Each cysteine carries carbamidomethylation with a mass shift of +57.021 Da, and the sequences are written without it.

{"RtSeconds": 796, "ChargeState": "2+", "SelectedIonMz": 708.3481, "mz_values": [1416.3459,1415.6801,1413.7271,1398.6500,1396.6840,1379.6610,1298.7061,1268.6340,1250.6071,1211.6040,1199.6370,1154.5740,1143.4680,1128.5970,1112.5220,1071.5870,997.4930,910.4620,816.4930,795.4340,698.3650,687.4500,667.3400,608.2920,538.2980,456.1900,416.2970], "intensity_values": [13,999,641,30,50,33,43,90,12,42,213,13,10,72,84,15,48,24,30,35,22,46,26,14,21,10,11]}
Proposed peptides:
* FGVDSDKELSYR (very likely)
Calculated mass: 1414.6729 Da; Precursor error: +6.2 ppm; Share of listed intensity explained: 47%; Bond coverage: 6 of 11; Protein: Cyclin-T1 (Ccnt1, Q9QWV9); Species: Mus musculus; Order taken from the database: F1-V3, L9-R12
Fragment assignments:
* 538.2980 = y4
* 667.3400 = y5 +E
* 795.4340 = y6 +K
* 910.4620 = y7 +D
* 997.4930 = y8 +S
* 1112.5220 = y9 +D
* 1250.6071 = y11-H2O
* 1415.6801 = p

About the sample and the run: Organism(s): Mus musculus. The sample: extract: BONCAT-labelled protein enrichment (DBCO beads). The protein sample was treated with trypsin for digestion. Analysis was carried out on timsTOF Pro.